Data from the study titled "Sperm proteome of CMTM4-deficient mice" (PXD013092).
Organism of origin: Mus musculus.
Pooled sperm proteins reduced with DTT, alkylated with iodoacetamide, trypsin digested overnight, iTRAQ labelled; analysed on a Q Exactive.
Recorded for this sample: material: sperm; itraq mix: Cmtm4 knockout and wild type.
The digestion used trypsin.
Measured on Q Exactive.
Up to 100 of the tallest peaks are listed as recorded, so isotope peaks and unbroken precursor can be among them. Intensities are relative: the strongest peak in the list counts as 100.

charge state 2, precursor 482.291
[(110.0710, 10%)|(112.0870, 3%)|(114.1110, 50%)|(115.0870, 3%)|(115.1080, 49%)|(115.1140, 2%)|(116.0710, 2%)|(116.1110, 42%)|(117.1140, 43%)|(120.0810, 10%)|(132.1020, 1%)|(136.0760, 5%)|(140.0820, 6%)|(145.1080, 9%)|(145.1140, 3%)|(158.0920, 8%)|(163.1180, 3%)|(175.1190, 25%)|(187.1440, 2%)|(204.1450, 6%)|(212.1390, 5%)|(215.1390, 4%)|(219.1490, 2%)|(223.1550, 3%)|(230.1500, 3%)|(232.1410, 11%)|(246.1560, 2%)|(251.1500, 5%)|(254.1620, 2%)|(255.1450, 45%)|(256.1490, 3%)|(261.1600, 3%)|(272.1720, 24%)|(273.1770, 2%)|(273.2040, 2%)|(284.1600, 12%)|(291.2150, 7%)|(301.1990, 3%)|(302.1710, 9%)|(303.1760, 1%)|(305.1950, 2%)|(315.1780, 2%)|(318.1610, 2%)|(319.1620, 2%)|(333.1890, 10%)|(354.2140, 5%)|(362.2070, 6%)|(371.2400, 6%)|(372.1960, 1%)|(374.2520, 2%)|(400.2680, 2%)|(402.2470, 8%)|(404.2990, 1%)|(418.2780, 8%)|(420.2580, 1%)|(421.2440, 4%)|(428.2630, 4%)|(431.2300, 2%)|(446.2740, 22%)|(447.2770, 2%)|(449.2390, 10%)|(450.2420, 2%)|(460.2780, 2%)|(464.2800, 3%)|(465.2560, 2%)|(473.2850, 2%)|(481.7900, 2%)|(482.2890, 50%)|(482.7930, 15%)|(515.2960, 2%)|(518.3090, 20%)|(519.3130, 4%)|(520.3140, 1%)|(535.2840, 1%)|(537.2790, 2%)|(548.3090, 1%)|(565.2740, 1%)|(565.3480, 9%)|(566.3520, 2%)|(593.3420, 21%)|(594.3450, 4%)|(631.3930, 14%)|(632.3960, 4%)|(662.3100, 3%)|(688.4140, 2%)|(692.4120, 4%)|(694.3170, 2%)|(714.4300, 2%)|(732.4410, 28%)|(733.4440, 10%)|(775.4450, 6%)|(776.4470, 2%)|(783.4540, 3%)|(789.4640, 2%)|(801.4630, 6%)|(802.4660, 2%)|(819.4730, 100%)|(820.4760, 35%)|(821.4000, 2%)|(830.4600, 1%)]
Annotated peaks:
y1 +R	175.1190
y2 +P	272.1720
y3 +V	371.2400
y4 +F	518.3090
y5 +L	631.3930
y6 +T	732.4410
b1 +[+144.1021]-S	232.1410
b2 +T	333.1890
b3 +L	446.2740
b4 +F	593.3420
b5 +V	692.4120
b6 +P	789.4640
y1-NH3	158.0920
y2-H2O	254.1620
y2-NH3	255.1450
y3-NH3	354.2140
y6-H2O	714.4300
b2-H2O	315.1780
b3-H2O	428.2630
a1	204.1450
a2	305.1950
a3	418.2780
a4	565.3480
p-H2O^2+	473.2850
p^2+	482.2890
int TL-CO	187.1440
int TL	215.1390
int LF	261.1600
int TLF	362.2070
imm R-NH3	112.0870
imm F	120.0810
whole tag	145.1080
tag reporter	114.1110
tag reporter	115.1080
tag reporter	115.1140
tag reporter	116.1110
tag reporter	117.1140
y2-NH3 iso1	256.1490
y2 iso1	273.1770
b3 iso1	447.2770
p^2+ iso1	482.7930
y4 iso1	519.3130
y4 iso2	520.3140
a4 iso1	566.3520
b4 iso1	594.3450
y5 iso1	632.3960
y6 iso1	733.4440
Proposed peptide: [+144.1021]-STLFVPR
Certainty: 0.99
Close rivals: none
Modifications: an iTRAQ 4-plex tag on the N-terminus
Molecular formula: C42[13C]3H74N11[15N]O11
Calculated mass: 962.5671 Da
Bond coverage: 6 of 6
Species: Mus musculus
Neutral mass: 962.567 Da